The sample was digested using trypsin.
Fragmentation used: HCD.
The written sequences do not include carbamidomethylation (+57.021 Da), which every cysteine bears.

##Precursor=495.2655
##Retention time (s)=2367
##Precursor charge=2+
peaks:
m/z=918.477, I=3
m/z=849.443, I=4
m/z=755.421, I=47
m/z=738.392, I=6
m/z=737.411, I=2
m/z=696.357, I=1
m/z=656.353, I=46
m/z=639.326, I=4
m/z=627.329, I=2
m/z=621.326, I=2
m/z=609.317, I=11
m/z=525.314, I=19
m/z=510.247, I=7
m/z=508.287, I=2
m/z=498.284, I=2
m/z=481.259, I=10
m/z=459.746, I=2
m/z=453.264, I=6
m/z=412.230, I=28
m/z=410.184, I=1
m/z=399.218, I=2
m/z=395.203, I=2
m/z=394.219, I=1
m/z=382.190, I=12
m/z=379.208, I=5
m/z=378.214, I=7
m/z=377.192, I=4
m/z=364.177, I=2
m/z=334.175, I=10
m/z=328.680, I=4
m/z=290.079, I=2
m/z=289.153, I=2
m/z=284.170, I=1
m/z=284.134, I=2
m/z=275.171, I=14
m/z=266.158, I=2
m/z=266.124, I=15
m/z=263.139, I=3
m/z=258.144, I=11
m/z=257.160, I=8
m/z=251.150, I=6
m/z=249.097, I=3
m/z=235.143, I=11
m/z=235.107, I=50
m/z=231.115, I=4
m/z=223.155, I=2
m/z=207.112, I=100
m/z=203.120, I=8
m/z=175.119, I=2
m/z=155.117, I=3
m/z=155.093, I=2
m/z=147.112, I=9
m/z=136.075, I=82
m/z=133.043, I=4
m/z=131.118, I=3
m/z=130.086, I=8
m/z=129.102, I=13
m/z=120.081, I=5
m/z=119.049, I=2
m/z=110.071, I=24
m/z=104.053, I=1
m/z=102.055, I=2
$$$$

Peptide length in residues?
The peptide has 8 residues.

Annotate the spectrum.
207.11 is a2; 136.08 is Y immonium; 235.11 is b2; 755.42 is y6; 656.35 is y5; 412.23 is y3; 110.07 is H immonium; 525.31 is y4; 266.12 is internal-HQ; 275.17 is y2; 129.10 is y1-H2O; 382.19 is internal-MLH; 235.14 is internal-YV-CO; 258.14 is y2-NH3; 481.26 is internal-VMLH; 334.18 is b3; 147.11 is y1; 257.16 is y2-H2O; 203.12 is internal-VM-CO; 130.09 is y1-NH3; 378.21 is y6 2+; 510.25 is internal-MLHQ; 251.15 is internal-LH; 738.39 is y6-NH3; 379.21 is internal-LHQ; 328.68 is y5 2+; 231.12 is internal-VM; 639.33 is y5-NH3; 918.48 is y7; 263.14 is internal-YV; 459.75 is y7 2+; 395.20 is y3-NH3; 223.16 is internal-LH-CO; 508.29 is y4-NH3; 104.05 is M immonium; 394.22 is y3-H2O

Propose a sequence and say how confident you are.
AYVMLHQK
Estimated confidence: 0.99

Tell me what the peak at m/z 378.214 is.
m/z 378.214, ion y6 2+, the last 6 residues (VMLHQK), charge 2+.